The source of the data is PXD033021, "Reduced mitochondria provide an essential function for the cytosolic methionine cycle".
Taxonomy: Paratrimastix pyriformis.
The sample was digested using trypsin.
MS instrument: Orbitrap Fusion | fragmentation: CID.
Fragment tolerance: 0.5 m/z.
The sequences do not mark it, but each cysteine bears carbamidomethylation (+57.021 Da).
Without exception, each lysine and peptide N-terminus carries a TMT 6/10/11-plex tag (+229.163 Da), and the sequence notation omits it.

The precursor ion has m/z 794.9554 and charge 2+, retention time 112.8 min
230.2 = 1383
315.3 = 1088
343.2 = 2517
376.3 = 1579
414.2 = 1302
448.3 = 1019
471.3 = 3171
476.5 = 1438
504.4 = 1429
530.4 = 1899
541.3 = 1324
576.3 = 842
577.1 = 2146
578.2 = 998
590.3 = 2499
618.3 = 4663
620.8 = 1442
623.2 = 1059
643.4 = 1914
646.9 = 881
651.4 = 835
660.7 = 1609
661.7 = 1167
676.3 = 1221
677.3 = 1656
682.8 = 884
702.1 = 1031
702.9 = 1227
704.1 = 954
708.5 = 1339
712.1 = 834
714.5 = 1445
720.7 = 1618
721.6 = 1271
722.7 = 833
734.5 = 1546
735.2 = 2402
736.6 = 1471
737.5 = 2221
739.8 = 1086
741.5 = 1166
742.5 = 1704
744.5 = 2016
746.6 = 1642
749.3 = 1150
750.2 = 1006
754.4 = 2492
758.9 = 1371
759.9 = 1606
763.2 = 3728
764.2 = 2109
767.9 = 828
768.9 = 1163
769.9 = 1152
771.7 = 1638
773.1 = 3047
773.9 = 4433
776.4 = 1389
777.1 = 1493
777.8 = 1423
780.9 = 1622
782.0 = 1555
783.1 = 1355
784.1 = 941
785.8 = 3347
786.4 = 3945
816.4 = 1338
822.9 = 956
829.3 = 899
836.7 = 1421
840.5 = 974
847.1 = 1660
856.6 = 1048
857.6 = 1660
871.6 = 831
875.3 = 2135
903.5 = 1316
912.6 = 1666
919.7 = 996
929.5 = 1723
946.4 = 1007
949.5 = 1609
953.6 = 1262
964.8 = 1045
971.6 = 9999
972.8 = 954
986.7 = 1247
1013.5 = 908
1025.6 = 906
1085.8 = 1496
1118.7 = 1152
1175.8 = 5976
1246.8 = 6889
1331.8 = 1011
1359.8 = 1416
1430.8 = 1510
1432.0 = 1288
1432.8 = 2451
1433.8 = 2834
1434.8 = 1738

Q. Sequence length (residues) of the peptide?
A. 13 amino acid residues.

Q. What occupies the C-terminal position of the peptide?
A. R (arginine).

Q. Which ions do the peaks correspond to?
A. 376.3: y3; 504.4: y4; 773.1: y7; 971.6: y9; 1118.7: y10; 1175.8: y11; 1246.8: y12; 343.2: b1; 414.2: b2; 471.3: b3; 618.3: b4; 816.4: b6; 929.5: b7; 986.7: b8; 1085.8: b9; 315.3: a1; 786.4: p-H2O²⁺; 972.8: y9 13C

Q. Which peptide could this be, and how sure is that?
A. LAGFPTLGVQNSR (0.99)

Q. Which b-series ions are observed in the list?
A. b1, b2, b3, b4, b6, b7, b8 and b9.

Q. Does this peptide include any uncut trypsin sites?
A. There are none.